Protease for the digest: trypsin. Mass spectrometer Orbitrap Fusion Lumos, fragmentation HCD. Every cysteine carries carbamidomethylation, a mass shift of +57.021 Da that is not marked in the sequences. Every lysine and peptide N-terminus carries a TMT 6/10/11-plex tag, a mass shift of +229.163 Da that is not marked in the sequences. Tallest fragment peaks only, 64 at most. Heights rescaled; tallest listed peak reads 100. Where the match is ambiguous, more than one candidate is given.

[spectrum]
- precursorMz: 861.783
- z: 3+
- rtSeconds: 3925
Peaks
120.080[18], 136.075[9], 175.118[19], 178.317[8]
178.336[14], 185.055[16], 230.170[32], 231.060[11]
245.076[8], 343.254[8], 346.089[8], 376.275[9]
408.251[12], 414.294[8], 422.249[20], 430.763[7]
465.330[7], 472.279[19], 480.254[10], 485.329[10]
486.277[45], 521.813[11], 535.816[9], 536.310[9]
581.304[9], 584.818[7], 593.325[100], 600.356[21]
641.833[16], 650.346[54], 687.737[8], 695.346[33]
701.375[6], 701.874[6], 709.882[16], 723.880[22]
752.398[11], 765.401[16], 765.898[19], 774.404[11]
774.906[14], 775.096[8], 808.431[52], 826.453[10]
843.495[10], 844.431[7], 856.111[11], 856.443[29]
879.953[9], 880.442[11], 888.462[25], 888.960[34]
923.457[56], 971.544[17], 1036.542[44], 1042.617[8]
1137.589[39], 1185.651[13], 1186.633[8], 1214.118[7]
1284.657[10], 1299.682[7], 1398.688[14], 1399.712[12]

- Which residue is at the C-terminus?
  R, that is, arginine.

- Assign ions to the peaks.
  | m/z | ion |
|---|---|
| 175.12 | y1+ |
| 480.25 | y4+ |
| 581.30 | y5+ |
| 695.35 | y6+ |
| 808.43 | y7+ |
| 923.46 | y8+ |
| 1036.54 | y9+ |
| 1137.59 | y10+ |
| 1284.66 | y11+ |
| 843.50 | b5+ |
| 422.25 | b5++ |
| 971.54 | b6+ |
| 486.28 | b6++ |
| 535.82 | b7++ |
| 1185.65 | b8+ |
| 593.33 | b8++ |
| 1299.68 | b9+ |
| 650.35 | b9++ |
| 723.88 | b10++ |
| 774.40 | b11++ |
| 888.46 | b13++ |
| 641.83 | b9-NH3++ |
| 765.40 | b11-H2O++ |
| 765.90 | b11-NH3++ |
| 879.95 | b13-NH3++ |
| 856.11 | prec-NH3+++ |
| 120.08 | immonium F |
| 136.08 | immonium Y |
| 230.17 | cleaved tag |
| 774.91 | b11++ 13C |
| 856.44 | prec-NH3+++ 13C |
| 888.96 | b13++ 13C |

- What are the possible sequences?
  RLSQEQVDNFTLDINTAYAR
Certainty: firm, 99%

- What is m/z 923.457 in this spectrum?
  m/z 923.457, ion y8+, the last 8 residues (DINTAYAR), charge 1+.